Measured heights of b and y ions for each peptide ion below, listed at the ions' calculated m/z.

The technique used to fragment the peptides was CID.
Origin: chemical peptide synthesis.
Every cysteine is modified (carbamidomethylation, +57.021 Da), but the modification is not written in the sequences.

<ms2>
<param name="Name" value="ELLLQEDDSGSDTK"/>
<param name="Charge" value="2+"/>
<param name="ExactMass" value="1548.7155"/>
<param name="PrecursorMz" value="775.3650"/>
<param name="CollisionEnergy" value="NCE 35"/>
<masses>243.1339 248.1605 355.1536 356.2180 363.1874 450.2195 469.3021 507.2409 541.2177 594.2729 597.3607 654.3017 709.2999 710.8438 726.4033 824.3268 841.4302 953.3694 956.4571 1043.4891 1081.4280 1100.5106 1187.5426 1194.5121 1302.5696 1307.5962 1403.6173</masses>
<heights>10 6 4 22 5 6 12 11 7 17 28 40 21 6 9 45 4 100 7 4 92 2 3 47 7 12 2</heights>
<annotation>"b2" "y2" "y7²⁺" "b3" "y3" "y4" "b4" "y5" "y10²⁺" "y6" "b5" "y12²⁺" "y7" "y13²⁺" "b6" "y8" "b7" "y9" "b8" "b9" "y10" "b10" "b11" "y11" "b12" "y12" "b13"</annotation>
</ms2>

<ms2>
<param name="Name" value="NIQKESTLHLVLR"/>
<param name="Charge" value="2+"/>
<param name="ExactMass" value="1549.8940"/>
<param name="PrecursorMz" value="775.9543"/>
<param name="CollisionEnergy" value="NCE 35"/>
<masses>228.1343 288.2030 356.1928 387.2714 484.2878 500.3555 526.2802 534.3140 582.8222 598.3615 613.3304 632.3564 637.4144 662.3908 688.8984 700.3624 718.9328 750.4985 801.4101 851.5461 914.4942 938.5782 1051.5531 1067.6207 1164.6372 1195.7157 1263.7056 1323.7743 1376.7897</masses>
<heights>3 9 12 12 4 21 2 2 1 23 22 2 46 38 3 5 17 23 3 18 9 76 14 100 13 52 10 16 11</heights>
<annotation>"b2" "y2" "b3" "y3" "b4" "y4" "b9²⁺" "y9²⁺" "b10²⁺" "y10²⁺" "b5" "b11²⁺" "y5" "y11²⁺" "b12²⁺" "b6" "y12²⁺" "y6" "b7" "y7" "b8" "y8" "b9" "y9" "b10" "y10" "b11" "y11" "b12"</annotation>
</ms2>

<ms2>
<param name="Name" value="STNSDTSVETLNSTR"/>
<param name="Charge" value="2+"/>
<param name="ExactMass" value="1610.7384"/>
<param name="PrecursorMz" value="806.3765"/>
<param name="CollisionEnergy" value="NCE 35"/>
<masses>276.1666 363.1987 390.1619 460.2458 477.2416 505.1889 590.3256 606.2366 655.3151 691.3734 693.2686 712.3366 762.8605 792.3370 820.4159 919.4843 921.3796 1006.5164 1022.4272 1107.5641 1135.5114 1222.5909 1249.5543 1309.6230 1336.5863 1423.6659 1437.6340</masses>
<heights>3 14 3 6 46 10 22 11 1 51 7 13 1 17 100 31 14 41 6 34 15 14 8 11 4 2 2</heights>
<annotation>"y2" "y3" "b4" "y8²⁺" "y4" "b5" "y5" "b6" "y12²⁺" "y6" "b7" "y13²⁺" "y14²⁺" "b8" "y7" "y8" "b9" "y9" "b10" "y10" "b11" "y11" "b12" "y12" "b13" "y13" "b14"</annotation>
</ms2>

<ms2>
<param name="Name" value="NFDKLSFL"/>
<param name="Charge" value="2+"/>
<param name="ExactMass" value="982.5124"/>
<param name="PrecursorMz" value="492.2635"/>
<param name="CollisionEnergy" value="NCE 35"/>
<masses>262.1186 279.1703 366.2024 377.1456 426.7162 435.2420 479.2864 505.2405 607.3813 618.3246 705.3566 722.4083 852.4250 869.4767</masses>
<heights>33 16 5 3 7 9 5 3 8 5 16 100 23 3</heights>
<annotation>"b2" "y2" "y3" "b3" "b7²⁺" "y7²⁺" "y4" "b4" "y5" "b5" "b6" "y6" "b7" "y7"</annotation>
</ms2>

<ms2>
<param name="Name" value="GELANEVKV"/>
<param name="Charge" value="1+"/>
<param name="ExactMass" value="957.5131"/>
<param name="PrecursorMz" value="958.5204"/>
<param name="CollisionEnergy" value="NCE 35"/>
<masses>300.1554 345.2496 371.1925 474.2922 485.2354 588.3351 614.2780 659.3723 713.3464 772.4564 841.4414</masses>
<heights>13 17 10 12 10 27 54 33 79 100 37</heights>
<annotation>"b3" "y3" "b4" "y4" "b5" "y5" "b6" "y6" "b7" "y7" "b8"</annotation>
</ms2>

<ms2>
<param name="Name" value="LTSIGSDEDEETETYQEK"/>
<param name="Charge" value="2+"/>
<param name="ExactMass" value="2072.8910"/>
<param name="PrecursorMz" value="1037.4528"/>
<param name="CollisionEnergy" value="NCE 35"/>
<masses>404.2140 415.2551 472.2766 559.3086 567.2773 668.3250 674.3356 758.3021 797.3676 801.8181 803.3781 830.3289 886.8708 898.4153 918.4051 930.3869 980.9107 1027.4579 1156.5005 1176.4902 1271.5273 1277.5380 1400.5699 1406.5806 1507.6282 1515.5969 1602.6289 1659.6504 1670.6915 1772.7345 1798.7501 1859.7665 1927.7927</masses>
<heights>15 4 3 2 34 66 11 1 38 2 5 21 68 66 16 100 7 28 37 12 40 6 30 11 8 31 32 81 7 3 4 3 4</heights>
<annotation>"y3" "b4" "b5" "b6" "y4" "y5" "b7" "y12²⁺" "y6" "y13²⁺" "b8" "y14²⁺" "y15²⁺" "y7" "b9" "y16²⁺" "y17²⁺" "y8" "y9" "b11" "y10" "b12" "y11" "b13" "b14" "y12" "y13" "y14" "b15" "y15" "b16" "y16" "b17"</annotation>
</ms2>

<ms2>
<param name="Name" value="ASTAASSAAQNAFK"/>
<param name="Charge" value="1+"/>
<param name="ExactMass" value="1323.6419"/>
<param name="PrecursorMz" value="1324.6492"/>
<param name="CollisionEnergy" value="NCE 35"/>
<masses>402.1983 479.2613 489.2303 576.2624 607.3198 647.2995 678.3569 718.3366 749.3940 836.4261 846.3952 923.4581 960.4381 994.4952 1031.4752 1065.5323 1166.5801 1178.5437 1253.6121</masses>
<heights>2 25 3 4 42 12 91 6 51 65 22 100 30 62 83 32 45 40 17</heights>
<annotation>"b5" "y4" "b6" "b7" "y5" "b8" "y6" "b9" "y7" "y8" "b10" "y9" "b11" "y10" "b12" "y11" "y12" "b13" "y13"</annotation>
</ms2>

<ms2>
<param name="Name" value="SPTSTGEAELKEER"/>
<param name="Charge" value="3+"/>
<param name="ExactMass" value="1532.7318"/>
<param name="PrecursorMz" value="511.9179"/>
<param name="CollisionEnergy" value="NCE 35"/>
<masses>175.1190 185.0921 286.1397 304.1616 337.6952 373.1718 402.2165 433.2041 437.7351 474.2195 502.2564 531.2409 561.2991 581.2910 615.7961 624.8069 660.2835 674.3832 675.3308 680.3174 723.8572 731.3206 803.4258 860.3632 874.4629</masses>
<heights>3 23 5 15 20 3 3 11 17 5 35 40 6 52 14 60 5 6 100 9 11 2 2 5 2</heights>
<annotation>"y1" "b2" "b3" "y2" "y5²⁺" "b4" "y6²⁺" "y3" "y7²⁺" "b5" "y8²⁺" "b6" "y4" "y10²⁺" "b12²⁺" "y11²⁺" "b7" "y5" "y12²⁺" "b13²⁺" "y13²⁺" "b8" "y6" "b9" "y7"</annotation>
</ms2>

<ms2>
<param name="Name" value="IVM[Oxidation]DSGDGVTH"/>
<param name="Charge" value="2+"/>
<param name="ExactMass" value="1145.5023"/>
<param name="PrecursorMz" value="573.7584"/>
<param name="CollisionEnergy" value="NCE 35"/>
<masses>213.1598 257.1244 356.1928 360.1952 394.1645 413.2143 467.6822 475.2221 517.2164 528.2413 562.2542 585.2627 619.2756 672.2947 734.3026 787.3217 791.3240 890.3924 934.3571 991.4401 1033.4255</masses>
<heights>16 6 2 17 2 13 95 11 35 5 15 20 3 20 6 67 1 5 100 3 3</heights>
<annotation>"b2" "y2" "y3" "b3" "y8²⁺" "y4" "y9²⁺" "b4" "y10²⁺" "y5" "b5" "y6" "b6" "y7" "b7" "y8" "b8" "b9" "y9" "b10" "y10"</annotation>
</ms2>

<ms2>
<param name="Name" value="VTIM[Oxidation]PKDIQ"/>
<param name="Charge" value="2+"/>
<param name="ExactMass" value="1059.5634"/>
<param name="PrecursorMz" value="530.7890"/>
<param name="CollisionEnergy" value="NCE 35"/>
<masses>201.1234 260.1605 314.2074 374.1889 401.2124 430.7310 457.7544 461.2428 481.2548 503.2824 600.3351 686.3906 747.3705 801.4175 860.4546 914.5016 961.5023</masses>
<heights>7 9 3 5 3 93 12 42 16 6 100 1 42 5 18 40 2</heights>
<annotation>"b2" "y2" "b3" "y6²⁺" "b7²⁺" "y7²⁺" "b8²⁺" "b4" "y8²⁺" "y4" "y5" "b6" "y6" "b7" "y7" "b8" "y8"</annotation>
</ms2>

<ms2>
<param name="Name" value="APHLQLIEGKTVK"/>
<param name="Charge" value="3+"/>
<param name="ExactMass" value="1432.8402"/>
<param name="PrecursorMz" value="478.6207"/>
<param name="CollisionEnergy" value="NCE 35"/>
<masses>266.6763 331.1976 387.7396 532.3453 564.8530 633.3824 644.3746 660.3828 661.3879 774.4720</masses>
<heights>21 14 14 21 43 100 21 29 86 7</heights>
<annotation>"y5²⁺" "y6²⁺" "y7²⁺" "y5" "y10²⁺" "y11²⁺" "b12²⁺" "b6" "y6" "y7"</annotation>
</ms2>

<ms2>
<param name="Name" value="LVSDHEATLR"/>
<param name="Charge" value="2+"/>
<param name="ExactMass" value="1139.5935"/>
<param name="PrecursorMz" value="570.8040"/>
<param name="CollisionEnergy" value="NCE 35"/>
<masses>175.1190 213.1598 288.2030 300.1918 341.1638 363.6983 389.2507 415.2187 421.2118 427.2061 460.2878 464.7278 483.7482 514.2620 552.2776 589.3304 681.3203 726.3893 752.3574 841.4163 853.4050 928.4483 966.4891 1027.5167</masses>
<heights>4 6 3 2 1 29 6 5 8 1 16 100 2 21 16 25 7 24 4 8 2 62 3 1</heights>
<annotation>"y1" "b2" "y2" "b3" "b6²⁺" "y6²⁺" "y3" "b4" "y7²⁺" "b8²⁺" "y4" "y8²⁺" "b9²⁺" "y9²⁺" "b5" "y5" "b6" "y6" "b7" "y7" "b8" "y8" "b9" "y9"</annotation>
</ms2>